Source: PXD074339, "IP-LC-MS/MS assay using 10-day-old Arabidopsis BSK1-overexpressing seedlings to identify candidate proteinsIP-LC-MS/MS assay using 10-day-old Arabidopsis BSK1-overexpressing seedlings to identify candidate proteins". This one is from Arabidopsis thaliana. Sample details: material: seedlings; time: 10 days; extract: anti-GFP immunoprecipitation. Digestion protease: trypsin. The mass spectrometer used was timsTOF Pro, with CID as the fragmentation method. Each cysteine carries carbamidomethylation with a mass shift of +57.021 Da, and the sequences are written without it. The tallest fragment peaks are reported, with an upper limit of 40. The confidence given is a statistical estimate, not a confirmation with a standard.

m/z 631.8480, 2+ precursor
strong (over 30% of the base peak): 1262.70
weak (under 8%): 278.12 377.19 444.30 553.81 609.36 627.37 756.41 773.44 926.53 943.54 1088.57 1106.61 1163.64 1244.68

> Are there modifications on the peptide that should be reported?
No, nothing to report.

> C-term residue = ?
That is arginine (R).

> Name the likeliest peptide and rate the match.
VGYGLEAELRR
Probability correct: 99%
Could also be: none in contention

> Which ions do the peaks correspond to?
1262.70 is precursor | 943.54 is y8 | 756.41 is y6-NH3 | 1163.64 is y10 | 1106.61 is y9 | 627.37 is y5-NH3 | 444.30 is y3 | 377.19 is b4 | 553.81 is y9²⁺ | 773.44 is y6 | 1088.57 is b10 | 926.53 is y8-NH3

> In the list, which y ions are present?
y3, y6, y8, y9 and y10.

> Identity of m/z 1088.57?
m/z 1088.57 is b10: the first 10 residues (VGYGLEAELR), charge 1+.

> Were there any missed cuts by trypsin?
Yes, 1; the enzyme did not cut after R10.